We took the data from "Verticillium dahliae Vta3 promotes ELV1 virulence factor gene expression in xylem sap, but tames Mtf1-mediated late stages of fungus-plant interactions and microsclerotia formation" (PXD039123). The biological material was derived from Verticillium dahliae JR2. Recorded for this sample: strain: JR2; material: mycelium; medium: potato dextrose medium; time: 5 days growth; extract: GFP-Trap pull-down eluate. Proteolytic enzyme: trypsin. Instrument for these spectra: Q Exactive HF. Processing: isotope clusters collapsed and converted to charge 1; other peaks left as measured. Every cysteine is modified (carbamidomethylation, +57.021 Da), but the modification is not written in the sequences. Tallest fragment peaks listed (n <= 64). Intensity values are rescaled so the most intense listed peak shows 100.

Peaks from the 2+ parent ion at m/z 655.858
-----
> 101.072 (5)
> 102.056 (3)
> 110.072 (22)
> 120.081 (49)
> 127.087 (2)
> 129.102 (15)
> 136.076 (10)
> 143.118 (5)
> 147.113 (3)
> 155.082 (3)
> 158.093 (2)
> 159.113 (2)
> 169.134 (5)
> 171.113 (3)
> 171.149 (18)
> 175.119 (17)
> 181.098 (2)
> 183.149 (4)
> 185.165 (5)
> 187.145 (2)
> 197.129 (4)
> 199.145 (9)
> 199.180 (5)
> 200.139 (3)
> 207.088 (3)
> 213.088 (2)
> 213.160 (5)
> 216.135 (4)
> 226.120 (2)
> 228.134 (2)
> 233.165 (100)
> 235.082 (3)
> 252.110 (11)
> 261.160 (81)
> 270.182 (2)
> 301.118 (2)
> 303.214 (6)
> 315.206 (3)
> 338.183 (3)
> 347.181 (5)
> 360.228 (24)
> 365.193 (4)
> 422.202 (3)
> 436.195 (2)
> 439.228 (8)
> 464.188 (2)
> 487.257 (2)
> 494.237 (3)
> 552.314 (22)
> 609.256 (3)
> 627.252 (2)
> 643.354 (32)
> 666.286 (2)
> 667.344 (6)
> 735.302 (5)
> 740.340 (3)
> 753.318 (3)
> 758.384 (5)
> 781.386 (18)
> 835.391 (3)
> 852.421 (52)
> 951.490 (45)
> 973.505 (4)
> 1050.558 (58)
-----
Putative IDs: {"FIVVANDITYR": "99%"}
Calculated mass: 1309.7030 Da
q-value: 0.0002
Precursor neutral mass: 1309.701 Da
Marked peaks: {"233.165": "a2", "261.160": "b2", "1050.558": "y9", "852.421": "y7", "120.081": "imm. F", "951.490": "y8", "360.228": "b3", "552.314": "y4", "171.149": "int(VV-CO)", "781.386": "y6", "175.119": "y1", "136.076": "imm. Y", "199.145": "int(VV)", "439.228": "y3", "667.344": "y5", "213.160": "int(IV)", "185.165": "int(IV-CO)", "143.118": "int(VA-CO)", "171.113": "int(VA)", "338.183": "y2", "422.202": "y3-NH3", "835.391": "y7-NH3", "270.182": "int(VVA)", "158.093": "y1-NH3"}